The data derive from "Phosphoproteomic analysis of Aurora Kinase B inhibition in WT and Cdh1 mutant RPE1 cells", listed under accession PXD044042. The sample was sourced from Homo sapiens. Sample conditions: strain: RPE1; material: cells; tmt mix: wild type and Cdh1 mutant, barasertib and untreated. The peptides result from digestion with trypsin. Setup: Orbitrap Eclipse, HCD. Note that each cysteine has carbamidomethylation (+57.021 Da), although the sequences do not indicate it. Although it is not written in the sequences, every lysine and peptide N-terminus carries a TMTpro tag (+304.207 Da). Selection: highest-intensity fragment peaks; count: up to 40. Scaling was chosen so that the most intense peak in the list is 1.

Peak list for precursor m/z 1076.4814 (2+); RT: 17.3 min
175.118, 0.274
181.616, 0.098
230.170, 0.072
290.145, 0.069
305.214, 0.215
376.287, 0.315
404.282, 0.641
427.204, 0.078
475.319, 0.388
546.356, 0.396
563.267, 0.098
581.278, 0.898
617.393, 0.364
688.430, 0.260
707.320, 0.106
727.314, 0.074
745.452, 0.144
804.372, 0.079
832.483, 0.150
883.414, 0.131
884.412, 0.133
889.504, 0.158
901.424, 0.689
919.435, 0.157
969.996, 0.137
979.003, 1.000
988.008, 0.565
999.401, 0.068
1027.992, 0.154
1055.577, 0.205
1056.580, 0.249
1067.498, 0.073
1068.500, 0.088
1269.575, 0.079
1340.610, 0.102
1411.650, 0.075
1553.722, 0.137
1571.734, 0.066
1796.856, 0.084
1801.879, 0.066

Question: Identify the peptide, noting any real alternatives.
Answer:
  VAAAAGSGPS[+79.9663]PPGS[+79.9663]PGHDR [99%]

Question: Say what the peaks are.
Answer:
* 581.278 = y5
* 901.424 = y9-H3PO4
* 404.282 = b1
* 546.356 = b3
* 475.319 = b2
* 617.393 = b4
* 376.287 = a1
* 175.118 = y1
* 688.430 = b5
* 1056.580 = b10-H3PO4 13C
* 305.214 = whole tag
* 1055.577 = b10-H3PO4
* 889.504 = b8
* 832.483 = b7
* 745.452 = b6
* 707.320 = y7-H3PO4
* 563.267 = y5-H2O
* 804.372 = y8-H3PO4
* 427.204 = y3
* 290.145 = y2
* 999.401 = y9

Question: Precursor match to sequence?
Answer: Error +0.5 ppm vs. calculated m/z 1076.4809.